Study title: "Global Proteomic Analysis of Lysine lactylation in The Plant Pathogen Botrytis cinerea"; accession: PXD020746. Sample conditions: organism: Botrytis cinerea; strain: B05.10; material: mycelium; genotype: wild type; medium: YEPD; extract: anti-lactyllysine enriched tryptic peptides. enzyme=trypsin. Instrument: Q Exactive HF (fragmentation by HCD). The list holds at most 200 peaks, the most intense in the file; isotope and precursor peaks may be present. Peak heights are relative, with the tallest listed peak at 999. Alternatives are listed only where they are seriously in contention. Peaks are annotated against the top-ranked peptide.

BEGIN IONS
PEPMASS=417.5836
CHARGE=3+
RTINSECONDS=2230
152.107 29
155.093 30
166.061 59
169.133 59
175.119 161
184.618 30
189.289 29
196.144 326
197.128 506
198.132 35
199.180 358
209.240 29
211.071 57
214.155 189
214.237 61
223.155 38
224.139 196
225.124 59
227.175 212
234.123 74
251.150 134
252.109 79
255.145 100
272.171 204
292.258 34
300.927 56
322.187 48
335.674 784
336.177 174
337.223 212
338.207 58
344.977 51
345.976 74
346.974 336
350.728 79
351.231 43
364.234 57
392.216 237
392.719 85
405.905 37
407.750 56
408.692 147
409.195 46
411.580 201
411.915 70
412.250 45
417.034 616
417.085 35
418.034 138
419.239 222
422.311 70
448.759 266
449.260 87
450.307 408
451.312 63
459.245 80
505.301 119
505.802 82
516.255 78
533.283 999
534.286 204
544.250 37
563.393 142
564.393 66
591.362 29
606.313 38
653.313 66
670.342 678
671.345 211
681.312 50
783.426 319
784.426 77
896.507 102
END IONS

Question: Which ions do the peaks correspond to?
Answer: 175.12 y1; 199.18 II-CO internal; 214.16 a2; 223.16 IH-CO internal; 224.14 b2-H2O; 225.12 b2-NH3; 227.18 II internal; 251.15 IH internal; 252.11 HN internal; 255.15 y2-NH3; 272.17 y2; 335.67 y5^2; 336.18 y5^2+i; 337.22 b3-H2O; 338.21 b3-NH3; 350.73 b6-H2O^2; 351.23 b6-H2O^2+i; 364.23 LIH internal; 392.22 y6^2; 392.72 y6^2+i; 407.75 b7-H2O^2; 411.58 parent-H2O^3; 411.92 parent-H2O^3+i; 412.25 parent-H2O^3+2i; 419.24 y3; 448.76 y7^2; 449.26 y7^2+i; 450.31 b4-H2O; 451.31 b4-H2O+i; 505.30 y8^2; 505.80 y8^2+i; 516.26 y4-NH3; 533.28 y4; 534.29 y4+i; 563.39 b5-H2O; 564.39 b5-H2O+i; 653.31 y5-NH3; 670.34 y5; 671.35 y5+i; 783.43 y6; 784.43 y6+i; 896.51 y7

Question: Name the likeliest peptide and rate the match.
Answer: QIILIHNFPR
Chance of being right: 0.99
Other possibilities: none

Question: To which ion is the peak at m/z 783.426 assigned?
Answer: m/z 783.426 represents y6, namely the last 6 residues (IHNFPR), charge 1+.

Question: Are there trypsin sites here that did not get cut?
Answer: Zero.